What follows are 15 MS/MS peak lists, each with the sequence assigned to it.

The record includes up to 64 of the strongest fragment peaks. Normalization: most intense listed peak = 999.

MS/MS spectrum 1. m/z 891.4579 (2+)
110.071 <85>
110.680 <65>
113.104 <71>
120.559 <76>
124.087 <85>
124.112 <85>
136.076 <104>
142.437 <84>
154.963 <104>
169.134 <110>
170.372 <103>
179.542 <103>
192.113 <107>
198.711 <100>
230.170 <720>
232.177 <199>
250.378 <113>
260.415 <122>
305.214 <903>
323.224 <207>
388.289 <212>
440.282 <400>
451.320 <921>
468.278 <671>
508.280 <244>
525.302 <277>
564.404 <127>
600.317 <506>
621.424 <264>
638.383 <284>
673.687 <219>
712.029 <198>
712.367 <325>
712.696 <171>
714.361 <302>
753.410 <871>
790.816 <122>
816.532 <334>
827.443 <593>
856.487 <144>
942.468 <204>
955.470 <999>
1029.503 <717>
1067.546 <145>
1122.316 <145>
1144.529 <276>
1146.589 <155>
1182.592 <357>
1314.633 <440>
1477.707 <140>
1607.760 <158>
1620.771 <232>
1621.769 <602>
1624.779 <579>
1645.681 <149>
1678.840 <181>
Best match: [+304.2071]-YGLDSDLNC[+45.9877]K[+304.2071]
Reliability: good, 90%
Fragment ions:
  451.320 y1
  600.317 y2
  714.361 y3
  827.443 y4
  942.468 y5
  1029.503 y6
  1144.529 y7
  1314.633 y9
  468.278 b1
  525.302 b2
  638.383 b3
  753.410 b4
  955.470 b6
  1182.592 b8
  440.282 a1
  136.076 imm. Y
  305.214 intact tag

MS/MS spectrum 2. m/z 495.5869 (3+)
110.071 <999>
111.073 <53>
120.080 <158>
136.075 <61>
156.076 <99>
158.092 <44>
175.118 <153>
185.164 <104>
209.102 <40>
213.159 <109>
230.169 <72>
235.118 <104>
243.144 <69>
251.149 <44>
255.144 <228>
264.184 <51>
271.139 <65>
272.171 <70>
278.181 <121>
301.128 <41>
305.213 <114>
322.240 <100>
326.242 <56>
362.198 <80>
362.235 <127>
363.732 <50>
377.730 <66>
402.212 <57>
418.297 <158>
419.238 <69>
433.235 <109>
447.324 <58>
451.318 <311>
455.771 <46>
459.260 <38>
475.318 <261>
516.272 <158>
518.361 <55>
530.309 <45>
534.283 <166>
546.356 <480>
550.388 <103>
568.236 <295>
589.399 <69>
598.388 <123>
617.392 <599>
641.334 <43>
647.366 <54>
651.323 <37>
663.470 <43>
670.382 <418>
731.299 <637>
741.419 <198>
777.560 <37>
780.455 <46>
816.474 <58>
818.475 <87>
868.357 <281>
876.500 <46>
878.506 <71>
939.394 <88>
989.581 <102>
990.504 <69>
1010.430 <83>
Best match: [+304.2071]-GLAAHYC[+45.9877]FPR
Reliability: good, 90%
Fragment ions:
  175.118 y1
  272.171 y2
  419.238 y3
  568.236 y4
  731.299 y5
  868.357 y6
  939.394 y7
  1010.430 y8
  362.235 b1
  475.318 b2
  546.356 b3
  617.392 b4
  377.730 b5^2
  459.260 b6^2
  158.092 y1-NH3
  255.144 y2-NH3
  402.212 y3-NH3
  447.324 a2
  518.361 a3
  589.399 a4
  209.102 int(AH)
  301.128 int(HY)
  110.071 imm. H
  120.080 imm. F
  136.075 imm. Y
  305.213 intact tag
  111.073 imm. H 13C

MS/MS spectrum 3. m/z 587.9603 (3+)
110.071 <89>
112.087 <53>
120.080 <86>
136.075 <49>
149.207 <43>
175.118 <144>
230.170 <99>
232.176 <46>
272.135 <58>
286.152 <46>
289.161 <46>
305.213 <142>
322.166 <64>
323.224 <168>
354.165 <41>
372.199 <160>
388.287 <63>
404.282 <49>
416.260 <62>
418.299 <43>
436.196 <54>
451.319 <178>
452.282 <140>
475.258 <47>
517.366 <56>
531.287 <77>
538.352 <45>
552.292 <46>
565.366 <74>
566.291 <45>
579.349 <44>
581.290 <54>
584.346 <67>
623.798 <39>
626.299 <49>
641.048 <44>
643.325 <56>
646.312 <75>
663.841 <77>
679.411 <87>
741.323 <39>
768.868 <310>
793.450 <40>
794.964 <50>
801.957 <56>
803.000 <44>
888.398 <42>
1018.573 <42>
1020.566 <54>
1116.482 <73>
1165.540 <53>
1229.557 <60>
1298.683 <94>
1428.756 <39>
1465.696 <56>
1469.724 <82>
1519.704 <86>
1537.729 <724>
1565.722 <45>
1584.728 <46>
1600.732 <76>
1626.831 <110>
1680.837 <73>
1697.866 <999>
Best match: [+304.2071]-FLNNFDRDM[+15.9949]NR
Reliability: good, 90%
Fragment ions:
  175.118 y1
  289.161 y2
  436.196 y3
  354.165 y5^2
  452.282 b1
  565.366 b2
  679.411 b3
  793.450 b4
  663.841 b8^2
  272.135 y2-NH3
  372.199 y3-CH4SO
  643.325 y5-CH4SO
  322.166 y5-CH4SO^2
  112.087 imm. R-NH3
  120.080 imm. F
  305.213 intact tag

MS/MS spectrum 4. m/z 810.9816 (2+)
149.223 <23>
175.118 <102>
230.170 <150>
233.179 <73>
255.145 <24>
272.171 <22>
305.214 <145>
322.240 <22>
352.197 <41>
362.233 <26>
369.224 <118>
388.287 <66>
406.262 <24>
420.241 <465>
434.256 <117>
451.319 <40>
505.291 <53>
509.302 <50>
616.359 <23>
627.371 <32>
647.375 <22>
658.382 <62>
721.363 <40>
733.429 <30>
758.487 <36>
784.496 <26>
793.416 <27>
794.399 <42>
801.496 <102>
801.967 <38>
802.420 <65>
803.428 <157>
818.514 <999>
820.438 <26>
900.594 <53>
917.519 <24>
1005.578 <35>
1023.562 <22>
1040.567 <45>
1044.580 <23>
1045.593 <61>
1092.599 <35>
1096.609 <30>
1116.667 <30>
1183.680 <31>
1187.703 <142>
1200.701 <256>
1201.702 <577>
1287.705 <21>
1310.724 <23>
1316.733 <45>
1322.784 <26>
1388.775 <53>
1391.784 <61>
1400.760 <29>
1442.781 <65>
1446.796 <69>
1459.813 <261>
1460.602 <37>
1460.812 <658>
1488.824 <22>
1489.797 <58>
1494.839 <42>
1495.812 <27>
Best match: [+304.2071]-EASEVK[+304.2071]PPR
Reliability: good, 90%
Fragment ions:
  175.118 y1
  272.171 y2
  369.224 y3
  900.594 y5
  1116.667 y7
  1187.703 y8
  434.256 b1
  505.291 b2
  721.363 b4
  820.438 b5
  255.145 y2-NH3
  352.197 y3-NH3
  784.496 y4-NH3
  802.420 b5-H2O
  406.262 a1
  801.967 precursor-H2O^2
  305.214 intact tag

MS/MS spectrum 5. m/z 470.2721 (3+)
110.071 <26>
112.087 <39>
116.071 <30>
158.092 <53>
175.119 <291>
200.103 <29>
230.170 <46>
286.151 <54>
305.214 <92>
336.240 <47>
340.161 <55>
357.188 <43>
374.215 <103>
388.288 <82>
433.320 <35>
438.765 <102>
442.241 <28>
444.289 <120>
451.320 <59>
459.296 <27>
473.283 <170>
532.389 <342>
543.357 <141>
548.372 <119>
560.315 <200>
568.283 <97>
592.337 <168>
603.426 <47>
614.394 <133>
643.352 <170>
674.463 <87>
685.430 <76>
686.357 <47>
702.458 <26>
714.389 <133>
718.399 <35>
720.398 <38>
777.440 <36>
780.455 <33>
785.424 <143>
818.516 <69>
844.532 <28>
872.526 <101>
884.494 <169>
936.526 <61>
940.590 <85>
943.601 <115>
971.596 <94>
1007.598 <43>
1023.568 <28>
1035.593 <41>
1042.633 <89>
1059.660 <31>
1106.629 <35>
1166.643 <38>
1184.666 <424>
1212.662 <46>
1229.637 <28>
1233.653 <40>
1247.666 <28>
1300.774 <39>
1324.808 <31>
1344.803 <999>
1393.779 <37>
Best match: [+304.2071]-RVAAM[+15.9949]SVAQR
Reliability: firm, 99%
Fragment ions:
  175.119 y1
  374.215 y3
  473.283 y4
  560.315 y5
  702.458 b4
  936.526 b6
  1035.593 b7
  1106.629 b8
  158.092 y1-NH3
  286.151 y2-NH3
  357.188 y3-NH3
  643.352 y6-CH4SO
  714.389 y7-CH4SO
  785.424 y8-CH4SO
  884.494 y9-CH4SO
  543.357 b2-NH3
  614.394 b3-NH3
  685.430 b4-NH3
  872.526 b6-CH4SO
  971.596 b7-CH4SO
  1042.633 b8-CH4SO
  433.320 a1
  532.389 a2
  603.426 a3
  674.463 a4
  1007.598 a7
  112.087 imm. R-NH3
  305.214 intact tag

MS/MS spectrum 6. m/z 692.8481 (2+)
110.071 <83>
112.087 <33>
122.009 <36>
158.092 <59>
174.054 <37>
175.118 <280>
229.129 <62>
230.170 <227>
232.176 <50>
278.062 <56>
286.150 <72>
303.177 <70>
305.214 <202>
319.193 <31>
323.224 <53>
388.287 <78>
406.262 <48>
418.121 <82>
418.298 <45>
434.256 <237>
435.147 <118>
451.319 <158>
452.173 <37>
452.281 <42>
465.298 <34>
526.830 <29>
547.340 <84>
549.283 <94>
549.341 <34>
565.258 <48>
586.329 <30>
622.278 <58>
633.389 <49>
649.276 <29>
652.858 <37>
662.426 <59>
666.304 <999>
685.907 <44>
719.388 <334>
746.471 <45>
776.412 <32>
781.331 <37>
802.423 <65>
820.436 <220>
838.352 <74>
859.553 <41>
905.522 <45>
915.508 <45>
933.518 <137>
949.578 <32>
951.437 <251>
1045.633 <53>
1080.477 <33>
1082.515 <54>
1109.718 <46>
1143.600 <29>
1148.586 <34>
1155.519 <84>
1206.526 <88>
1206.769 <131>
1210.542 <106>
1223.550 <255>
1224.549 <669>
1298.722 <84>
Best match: [+304.2071]-ELGDTLC[+45.9877]QR
Reliability: good, 90%
Fragment ions:
  175.118 y1
  303.177 y2
  452.173 y3
  565.258 y4
  666.304 y5
  781.331 y6
  838.352 y7
  951.437 y8
  434.256 b1
  547.340 b2
  719.388 b4
  820.436 b5
  933.518 b6
  1082.515 b7
  158.092 y1-NH3
  286.150 y2-NH3
  435.147 y3-NH3
  649.276 y5-NH3
  802.423 b5-H2O
  915.508 b6-H2O
  406.262 a1
  905.522 a6
  278.062 int(C[+45.9877]Q)
  112.087 imm. R-NH3
  305.214 intact tag

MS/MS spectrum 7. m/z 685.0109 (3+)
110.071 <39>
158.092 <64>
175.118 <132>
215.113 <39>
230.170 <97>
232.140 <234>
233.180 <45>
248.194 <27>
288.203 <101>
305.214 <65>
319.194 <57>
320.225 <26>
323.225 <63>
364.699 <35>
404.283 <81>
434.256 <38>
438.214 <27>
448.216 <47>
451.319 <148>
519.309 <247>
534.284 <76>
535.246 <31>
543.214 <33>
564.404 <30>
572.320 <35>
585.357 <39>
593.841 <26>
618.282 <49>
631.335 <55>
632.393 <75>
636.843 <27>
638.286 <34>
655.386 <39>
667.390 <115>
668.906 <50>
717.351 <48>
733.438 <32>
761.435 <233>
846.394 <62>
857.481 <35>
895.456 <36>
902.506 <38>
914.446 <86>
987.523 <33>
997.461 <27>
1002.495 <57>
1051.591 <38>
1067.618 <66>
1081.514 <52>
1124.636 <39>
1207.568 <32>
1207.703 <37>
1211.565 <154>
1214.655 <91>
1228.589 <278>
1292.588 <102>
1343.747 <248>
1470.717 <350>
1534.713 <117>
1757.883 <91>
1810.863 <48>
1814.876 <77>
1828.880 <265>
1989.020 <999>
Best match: [+304.2071]-VDLEPEREVM[+15.9949]SSEGR
Reliability: firm, 99%
Fragment ions:
  175.118 y1
  232.140 y2
  448.216 y4
  535.246 y5
  1292.588 y11
  1534.713 y13
  404.283 b1
  519.309 b2
  632.393 b3
  761.435 b4
  987.523 b6
  572.320 b7^2
  636.843 b8^2
  158.092 y1-NH3
  215.113 y2-NH3
  618.282 y6-CH4SO
  717.351 y7-CH4SO
  846.394 y8-CH4SO
  1002.495 y9-CH4SO
  1228.589 y11-CH4SO
  638.286 y11-NH3^2
  1470.717 y13-CH4SO
  1757.883 b13-CH4SO
  733.438 a4
  305.214 intact tag

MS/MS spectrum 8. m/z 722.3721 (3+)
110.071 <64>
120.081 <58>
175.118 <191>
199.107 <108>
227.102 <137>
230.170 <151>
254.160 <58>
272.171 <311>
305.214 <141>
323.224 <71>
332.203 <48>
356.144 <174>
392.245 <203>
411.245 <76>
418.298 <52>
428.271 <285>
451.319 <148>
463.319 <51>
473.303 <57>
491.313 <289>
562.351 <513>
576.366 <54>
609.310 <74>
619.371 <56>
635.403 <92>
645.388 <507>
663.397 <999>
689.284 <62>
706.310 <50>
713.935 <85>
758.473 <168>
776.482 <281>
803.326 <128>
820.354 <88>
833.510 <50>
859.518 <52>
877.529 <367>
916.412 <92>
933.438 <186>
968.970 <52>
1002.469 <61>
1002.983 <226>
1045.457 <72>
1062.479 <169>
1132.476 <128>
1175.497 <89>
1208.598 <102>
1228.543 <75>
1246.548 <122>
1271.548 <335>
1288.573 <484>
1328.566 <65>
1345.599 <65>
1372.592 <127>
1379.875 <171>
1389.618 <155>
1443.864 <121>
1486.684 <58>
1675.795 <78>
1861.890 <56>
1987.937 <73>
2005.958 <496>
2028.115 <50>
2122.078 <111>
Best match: [+304.2071]-SVATITPEELNC[+45.9877]ERPR
Reliability: good, 90%
Fragment ions:
  175.118 y1
  272.171 y2
  428.271 y3
  706.310 y5
  820.354 y6
  933.438 y7
  1062.479 y8
  1288.573 y10
  1389.618 y11
  392.245 b1
  491.313 b2
  562.351 b3
  663.397 b4
  776.482 b5
  877.529 b6
  254.160 y2-H2O
  411.245 y3-NH3
  689.284 y5-NH3
  803.326 y6-NH3
  916.412 y7-NH3
  1045.457 y8-NH3
  1271.548 y10-NH3
  1372.592 y11-NH3
  473.303 b2-H2O
  645.388 b4-H2O
  758.473 b5-H2O
  859.518 b6-H2O
  463.319 a2
  635.403 a4
  199.107 int(TP)
  227.102 int(PE)
  356.144 int(PEE)
  305.214 intact tag

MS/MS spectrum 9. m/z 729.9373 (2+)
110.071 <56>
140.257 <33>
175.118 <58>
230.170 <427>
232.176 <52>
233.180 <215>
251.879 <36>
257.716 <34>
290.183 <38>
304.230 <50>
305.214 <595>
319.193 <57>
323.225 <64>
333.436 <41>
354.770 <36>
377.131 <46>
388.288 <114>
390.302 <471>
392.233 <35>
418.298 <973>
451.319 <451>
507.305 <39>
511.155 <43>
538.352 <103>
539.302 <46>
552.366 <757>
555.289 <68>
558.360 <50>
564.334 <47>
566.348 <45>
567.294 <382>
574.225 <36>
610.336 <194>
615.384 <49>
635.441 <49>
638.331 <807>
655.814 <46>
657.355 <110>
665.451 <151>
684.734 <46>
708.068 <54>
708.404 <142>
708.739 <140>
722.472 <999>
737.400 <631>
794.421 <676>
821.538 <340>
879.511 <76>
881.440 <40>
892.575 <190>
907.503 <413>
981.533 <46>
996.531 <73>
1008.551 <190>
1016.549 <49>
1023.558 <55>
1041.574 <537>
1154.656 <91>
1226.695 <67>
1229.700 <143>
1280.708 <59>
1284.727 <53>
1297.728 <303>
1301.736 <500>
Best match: [+304.2071]-IC[+45.9877]AVGITK[+304.2071]
Reliability: good, 90%
Fragment ions:
  451.319 y1
  552.366 y2
  665.451 y3
  722.472 y4
  821.538 y5
  892.575 y6
  1041.574 y7
  418.298 b1
  567.294 b2
  638.331 b3
  737.400 b4
  794.421 b5
  907.503 b6
  1008.551 b7
  1023.558 y7-H2O
  390.302 a1
  539.302 a2
  610.336 a3
  879.511 a6
  377.131 int(C[+45.9877]AVG)
  305.214 intact tag

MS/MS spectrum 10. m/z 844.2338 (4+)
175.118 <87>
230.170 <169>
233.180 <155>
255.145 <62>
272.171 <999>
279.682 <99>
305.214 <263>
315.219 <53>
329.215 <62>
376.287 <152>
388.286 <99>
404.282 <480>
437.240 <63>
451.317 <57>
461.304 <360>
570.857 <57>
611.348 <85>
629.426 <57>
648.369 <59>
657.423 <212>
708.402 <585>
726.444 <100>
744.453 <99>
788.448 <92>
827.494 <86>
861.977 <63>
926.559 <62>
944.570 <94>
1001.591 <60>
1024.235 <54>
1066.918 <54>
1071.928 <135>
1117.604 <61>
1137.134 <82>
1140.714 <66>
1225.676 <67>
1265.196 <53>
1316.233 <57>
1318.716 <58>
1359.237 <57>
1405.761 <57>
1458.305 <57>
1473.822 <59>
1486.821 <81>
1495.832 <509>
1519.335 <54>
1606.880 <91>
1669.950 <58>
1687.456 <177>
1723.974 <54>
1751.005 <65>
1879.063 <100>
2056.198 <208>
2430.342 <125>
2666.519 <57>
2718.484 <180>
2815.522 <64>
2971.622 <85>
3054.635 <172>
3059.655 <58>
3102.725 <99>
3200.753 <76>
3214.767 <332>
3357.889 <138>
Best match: [+304.2071]-VGPVSTVGTTDK[+304.2071]QPEEK[+304.2071]PPLEPR
Reliability: firm, 99%
Fragment ions:
  175.118 y1
  272.171 y2
  611.348 y5
  708.402 y6
  1140.714 y7
  570.857 y7^2
  1495.832 y10
  2056.198 y12
  2430.342 y16
  1265.196 y17^2
  1359.237 y19^2
  404.282 b1
  461.304 b2
  657.423 b4
  744.453 b5
  944.570 b7
  1001.591 b8
  1318.716 b11
  1751.005 b12
  1879.063 b13
  1117.604 b16^2
  2666.519 b17
  3102.725 b21
  255.145 y2-NH3
  1606.880 y11-NH3
  726.444 b5-H2O
  827.494 b6-H2O
  926.559 b7-H2O
  376.287 a1
  629.426 a4
  1687.456 precursor^2
  437.240 int(PPLE)
  788.448 int(PEEK[+304.2071])
  305.214 intact tag

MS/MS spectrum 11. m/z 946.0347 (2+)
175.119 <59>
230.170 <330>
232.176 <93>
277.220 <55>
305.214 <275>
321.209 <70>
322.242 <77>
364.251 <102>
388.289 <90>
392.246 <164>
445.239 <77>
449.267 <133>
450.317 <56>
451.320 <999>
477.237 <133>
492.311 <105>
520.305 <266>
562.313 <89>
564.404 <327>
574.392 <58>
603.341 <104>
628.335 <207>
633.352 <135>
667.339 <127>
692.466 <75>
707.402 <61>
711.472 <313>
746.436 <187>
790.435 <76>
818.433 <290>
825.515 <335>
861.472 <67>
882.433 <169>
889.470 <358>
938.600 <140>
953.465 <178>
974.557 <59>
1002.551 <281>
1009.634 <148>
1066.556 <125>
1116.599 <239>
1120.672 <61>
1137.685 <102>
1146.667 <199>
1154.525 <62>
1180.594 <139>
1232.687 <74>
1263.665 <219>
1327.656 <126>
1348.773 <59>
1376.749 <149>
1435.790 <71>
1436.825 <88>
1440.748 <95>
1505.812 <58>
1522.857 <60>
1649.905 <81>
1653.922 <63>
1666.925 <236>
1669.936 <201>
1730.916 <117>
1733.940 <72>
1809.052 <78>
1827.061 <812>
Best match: [+304.2071]-SGAM[+15.9949]SQALNFIK[+304.2071]
Reliability: firm, 99%
Fragment ions:
  451.320 y1
  564.404 y2
  711.472 y3
  825.515 y4
  938.600 y5
  1009.634 y6
  1137.685 y7
  392.246 b1
  449.267 b2
  520.305 b3
  667.339 b4
  882.433 b6
  953.465 b7
  1066.556 b8
  1180.594 b9
  1327.656 b10
  1440.748 b11
  1120.672 y7-NH3
  603.341 b4-CH4SO
  818.433 b6-CH4SO
  889.470 b7-CH4SO
  1002.551 b8-CH4SO
  1116.599 b9-CH4SO
  1263.665 b10-CH4SO
  1376.749 b11-CH4SO
  364.251 a1
  492.311 a3
  305.214 intact tag

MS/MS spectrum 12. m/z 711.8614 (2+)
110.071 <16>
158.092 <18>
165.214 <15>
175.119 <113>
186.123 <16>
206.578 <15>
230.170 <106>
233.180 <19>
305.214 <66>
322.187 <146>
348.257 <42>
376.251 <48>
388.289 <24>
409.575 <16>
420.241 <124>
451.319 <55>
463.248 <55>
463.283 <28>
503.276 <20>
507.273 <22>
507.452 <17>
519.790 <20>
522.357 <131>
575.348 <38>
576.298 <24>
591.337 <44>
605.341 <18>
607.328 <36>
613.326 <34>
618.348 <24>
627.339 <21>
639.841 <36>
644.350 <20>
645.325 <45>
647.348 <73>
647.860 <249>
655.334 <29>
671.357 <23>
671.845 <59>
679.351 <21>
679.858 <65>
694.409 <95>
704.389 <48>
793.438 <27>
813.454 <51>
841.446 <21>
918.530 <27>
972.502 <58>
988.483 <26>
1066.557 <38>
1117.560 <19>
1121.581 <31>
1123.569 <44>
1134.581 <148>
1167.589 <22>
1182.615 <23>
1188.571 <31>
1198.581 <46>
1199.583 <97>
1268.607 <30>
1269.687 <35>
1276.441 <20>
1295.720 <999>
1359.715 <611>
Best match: [+304.2071]-AQAEHM[+15.9949]LM[+15.9949]R
Reliability: good, 90%
Fragment ions:
  175.119 y1
  376.251 b1
  575.348 b3
  704.389 b4
  841.446 b5
  988.483 b6
  158.092 y1-NH3
  655.334 y5-CH4SO
  348.257 a1
  813.454 a5
  679.858 precursor-CH4SO^2
  110.071 imm. H
  305.214 intact tag

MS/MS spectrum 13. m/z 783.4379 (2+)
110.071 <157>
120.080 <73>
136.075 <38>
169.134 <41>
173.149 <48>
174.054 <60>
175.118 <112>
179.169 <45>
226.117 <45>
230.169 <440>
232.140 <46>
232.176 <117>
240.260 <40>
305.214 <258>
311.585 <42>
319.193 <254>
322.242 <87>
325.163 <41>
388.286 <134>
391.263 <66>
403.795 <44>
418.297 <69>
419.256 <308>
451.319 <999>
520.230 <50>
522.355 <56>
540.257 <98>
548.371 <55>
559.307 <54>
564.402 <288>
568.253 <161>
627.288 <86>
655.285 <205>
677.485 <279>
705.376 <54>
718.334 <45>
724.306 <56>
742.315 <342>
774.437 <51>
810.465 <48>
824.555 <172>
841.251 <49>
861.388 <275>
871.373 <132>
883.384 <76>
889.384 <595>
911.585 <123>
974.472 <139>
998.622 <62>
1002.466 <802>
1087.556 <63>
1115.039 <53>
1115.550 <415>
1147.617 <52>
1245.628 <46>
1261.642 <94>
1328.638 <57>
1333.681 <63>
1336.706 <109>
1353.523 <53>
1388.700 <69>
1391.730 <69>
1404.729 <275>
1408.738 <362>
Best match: [+304.2071]-NC[+45.9877]SSFLIK[+304.2071]
Reliability: good, 90%
Fragment ions:
  451.319 y1
  564.402 y2
  677.485 y3
  824.555 y4
  911.585 y5
  998.622 y6
  1147.617 y7
  419.256 b1
  568.253 b2
  655.285 b3
  742.315 b4
  889.384 b5
  1002.466 b6
  1115.550 b7
  724.306 b4-H2O
  871.373 b5-H2O
  391.263 a1
  540.257 a2
  627.288 a3
  861.388 a5
  974.472 a6
  1087.556 a7
  774.437 precursor-H2O^2
  120.080 imm. F
  305.214 intact tag

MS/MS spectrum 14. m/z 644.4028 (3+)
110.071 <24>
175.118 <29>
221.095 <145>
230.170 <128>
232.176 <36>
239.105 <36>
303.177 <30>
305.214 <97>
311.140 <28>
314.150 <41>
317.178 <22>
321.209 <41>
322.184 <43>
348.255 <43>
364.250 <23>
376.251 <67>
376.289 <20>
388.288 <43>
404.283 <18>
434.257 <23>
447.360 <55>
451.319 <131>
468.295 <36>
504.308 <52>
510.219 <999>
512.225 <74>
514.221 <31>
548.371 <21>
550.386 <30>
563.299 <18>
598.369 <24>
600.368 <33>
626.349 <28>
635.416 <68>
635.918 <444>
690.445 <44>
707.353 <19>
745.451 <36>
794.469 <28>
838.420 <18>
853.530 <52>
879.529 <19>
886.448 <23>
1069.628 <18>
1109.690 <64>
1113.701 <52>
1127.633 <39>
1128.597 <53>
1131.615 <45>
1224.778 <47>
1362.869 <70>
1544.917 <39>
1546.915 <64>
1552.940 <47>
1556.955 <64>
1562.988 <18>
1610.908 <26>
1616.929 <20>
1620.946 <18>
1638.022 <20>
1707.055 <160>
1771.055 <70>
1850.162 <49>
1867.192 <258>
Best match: [+304.2071]-AQLQK[+304.2071]GM[+15.9949]VK[+304.2071]
Reliability: good, 90%
Fragment ions:
  451.319 y1
  550.386 y2
  376.251 b1
  504.308 b2
  745.451 b4
  690.445 y4-CH4SO
  600.368 b3-NH3
  348.255 a1
  305.214 intact tag

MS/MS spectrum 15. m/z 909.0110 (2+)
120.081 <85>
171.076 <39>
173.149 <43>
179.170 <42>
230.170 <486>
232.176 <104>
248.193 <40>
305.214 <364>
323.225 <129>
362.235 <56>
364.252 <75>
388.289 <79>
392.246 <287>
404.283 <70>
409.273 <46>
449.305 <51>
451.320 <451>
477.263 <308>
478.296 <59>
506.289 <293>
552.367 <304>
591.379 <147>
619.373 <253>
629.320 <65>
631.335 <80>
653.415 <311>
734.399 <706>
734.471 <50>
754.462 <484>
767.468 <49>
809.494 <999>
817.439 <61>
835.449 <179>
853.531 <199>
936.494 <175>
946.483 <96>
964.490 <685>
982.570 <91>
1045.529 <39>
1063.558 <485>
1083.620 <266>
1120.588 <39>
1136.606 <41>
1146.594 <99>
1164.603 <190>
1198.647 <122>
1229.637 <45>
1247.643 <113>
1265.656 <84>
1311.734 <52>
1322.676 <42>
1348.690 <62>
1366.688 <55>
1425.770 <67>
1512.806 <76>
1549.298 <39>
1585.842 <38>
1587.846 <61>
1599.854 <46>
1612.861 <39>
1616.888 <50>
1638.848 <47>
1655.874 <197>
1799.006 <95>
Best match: [+304.2071]-SNLDTEVTTTK[+304.2071]
Reliability: firm, 99%
Fragment ions:
  451.320 y1
  552.367 y2
  653.415 y3
  754.462 y4
  853.531 y5
  982.570 y6
  1083.620 y7
  1198.647 y8
  1311.734 y9
  1425.770 y10
  392.246 b1
  506.289 b2
  619.373 b3
  734.399 b4
  835.449 b5
  964.490 b6
  1063.558 b7
  1164.603 b8
  1265.656 b9
  817.439 b5-H2O
  946.483 b6-H2O
  1146.594 b8-H2O
  1247.643 b9-H2O
  1348.690 b10-H2O
  364.252 a1
  478.296 a2
  591.379 a3
  936.494 a6
  1136.606 a8
  305.214 intact tag

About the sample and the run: Sample origin: Mus musculus. Enzyme used for proteolysis: trypsin. Mass spectrometer used: Orbitrap Fusion Lumos.